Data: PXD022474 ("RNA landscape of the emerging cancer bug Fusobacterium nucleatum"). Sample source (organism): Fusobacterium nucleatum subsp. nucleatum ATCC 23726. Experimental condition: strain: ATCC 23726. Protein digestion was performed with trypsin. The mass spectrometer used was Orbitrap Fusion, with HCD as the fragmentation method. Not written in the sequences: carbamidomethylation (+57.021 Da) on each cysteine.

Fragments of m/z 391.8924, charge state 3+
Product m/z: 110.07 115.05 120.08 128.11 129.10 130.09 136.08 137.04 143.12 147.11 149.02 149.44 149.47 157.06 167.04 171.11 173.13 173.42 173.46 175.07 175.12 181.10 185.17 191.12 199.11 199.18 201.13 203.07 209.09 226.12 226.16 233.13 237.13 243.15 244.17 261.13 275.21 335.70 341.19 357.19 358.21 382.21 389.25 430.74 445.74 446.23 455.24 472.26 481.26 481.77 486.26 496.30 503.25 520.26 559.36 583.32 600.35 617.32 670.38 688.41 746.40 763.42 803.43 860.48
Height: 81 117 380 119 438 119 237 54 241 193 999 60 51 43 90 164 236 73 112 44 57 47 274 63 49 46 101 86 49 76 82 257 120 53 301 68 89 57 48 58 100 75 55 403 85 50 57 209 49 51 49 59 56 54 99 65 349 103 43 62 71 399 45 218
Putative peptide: IVTPYKNNPK (high, 99%)
PTMs: none | Error: +0.0 ppm | Share of listed intensity explained: 46% | Cleavages seen: 8 of 9 | From protein: glutamate formimidoyltransferase (ftcD, D5RBK0) | Measured neutral mass: 1172.655 Da
Ions assigned:
- 129.10: y1-H2O
- 130.09: y1-NH3
- 136.08: Imm-Y
- 147.11: y1
- 185.17: a2
- 226.16: y2-H2O
- 244.17: y2
- 341.19: y3-NH3
- 357.19: internal KNN
- 358.21: y3
- 382.21: y6++
- 430.74: y7++
- 455.24: y4-NH3
- 472.26: y4
- 481.26: y8++
- 481.77: y8++ 13C
- 520.26: internal YKNN
- 583.32: y5-NH3
- 600.35: y5
- 617.32: internal PYKNN
- 746.40: y6-NH3
- 763.42: y6
- 860.48: y7